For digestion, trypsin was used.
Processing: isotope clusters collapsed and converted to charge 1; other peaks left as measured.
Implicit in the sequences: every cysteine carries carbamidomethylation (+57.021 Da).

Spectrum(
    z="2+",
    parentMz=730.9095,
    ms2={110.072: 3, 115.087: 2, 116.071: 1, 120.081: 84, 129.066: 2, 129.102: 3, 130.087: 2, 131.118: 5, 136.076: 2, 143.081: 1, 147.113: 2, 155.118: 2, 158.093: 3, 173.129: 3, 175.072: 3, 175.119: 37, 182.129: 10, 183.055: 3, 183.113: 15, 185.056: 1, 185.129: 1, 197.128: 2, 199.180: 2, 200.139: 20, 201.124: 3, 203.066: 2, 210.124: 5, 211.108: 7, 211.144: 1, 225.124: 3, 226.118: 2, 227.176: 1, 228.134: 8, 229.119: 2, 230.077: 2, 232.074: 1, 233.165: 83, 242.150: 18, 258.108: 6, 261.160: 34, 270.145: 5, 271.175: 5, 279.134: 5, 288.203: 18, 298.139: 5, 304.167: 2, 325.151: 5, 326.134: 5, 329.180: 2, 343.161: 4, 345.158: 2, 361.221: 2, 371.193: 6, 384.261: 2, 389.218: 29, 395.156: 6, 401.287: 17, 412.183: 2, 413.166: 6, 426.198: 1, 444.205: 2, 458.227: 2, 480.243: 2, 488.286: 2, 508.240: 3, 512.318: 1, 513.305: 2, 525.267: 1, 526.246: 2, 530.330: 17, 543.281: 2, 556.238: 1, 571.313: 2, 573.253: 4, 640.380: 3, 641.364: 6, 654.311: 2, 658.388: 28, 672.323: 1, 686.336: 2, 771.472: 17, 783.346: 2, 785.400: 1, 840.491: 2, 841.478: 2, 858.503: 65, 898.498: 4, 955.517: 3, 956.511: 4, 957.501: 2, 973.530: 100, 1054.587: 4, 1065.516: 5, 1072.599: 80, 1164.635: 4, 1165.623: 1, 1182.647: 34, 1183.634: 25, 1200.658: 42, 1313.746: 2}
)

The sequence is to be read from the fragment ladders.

The neutral mass is 1459.804 Da for the 2+ precursor at m/z 730.9095.

y series, reading in from the C-terminus, initial value water plus a proton (19.018):
y1 175.119: +156.101 = R
y2 288.203: +113.084 = L/I
y3 401.287: +113.084 = L/I
y4 530.330: +129.043 = E
y5 658.388: +128.058 = Q
y6 771.472: +113.084 = L/I
y7 858.503: +87.031 = S
y8 973.530: +115.027 = D
y9 1072.599: +99.069 = V
y10 1200.658: +128.059 = Q
y11 1313.746: +113.088 = L/I
From the final y ion to the full peptide (MH+): 147.07 = F

b ladder (N-terminus first), start = proton (1.007):
b2 261.160: +260.153 = a gap that may be F + L/I (this step gives no order)
b3 389.218: +128.058 = Q
b4 488.286: +99.068 = V

The spectrum is assigned to FLQVDSLQELIR, calculated mass 1459.803 Da. The steps do not tell L from I, so the letters chosen there are not shown by the ladders.

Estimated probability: 99%
Fragment matches: {"120.081": "Imm-F", "158.093": "y1-NH3", "173.129": "internal SL-CO", "175.072": "internal DS-CO", "175.119": "y1", "183.113": "internal SL-H2O", "185.056": "internal DS-H2O", "199.180": "internal LI-CO", "200.139": "internal QV-CO", "201.124": "internal SL", "203.066": "internal DS", "227.176": "internal LI", "228.134": "internal QV", "233.165": "a2", "242.150": "internal LQ", "258.108": "internal QE", "261.160": "b2", "271.175": "y2-NH3", "288.203": "y2", "329.180": "internal SLQ", "343.161": "internal QVD", "361.221": "a3", "371.193": "internal LQE", "384.261": "y3-NH3", "389.218": "b3", "401.287": "y3", "444.205": "internal DSLQ", "458.227": "internal SLQE", "488.286": "b4", "512.318": "y4-H2O", "513.305": "y4-NH3", "530.330": "y4", "640.380": "y5-H2O", "641.364": "y5-NH3", "658.388": "y5", "771.472": "y6", "840.491": "y7-H2O", "841.478": "y7-NH3", "858.503": "y7", "955.517": "y8-H2O", "956.511": "y8-NH3", "973.530": "y8", "1054.587": "y9-H2O", "1072.599": "y9", "1182.647": "y10-H2O", "1183.634": "y10-NH3", "1200.658": "y10", "1313.746": "y11"}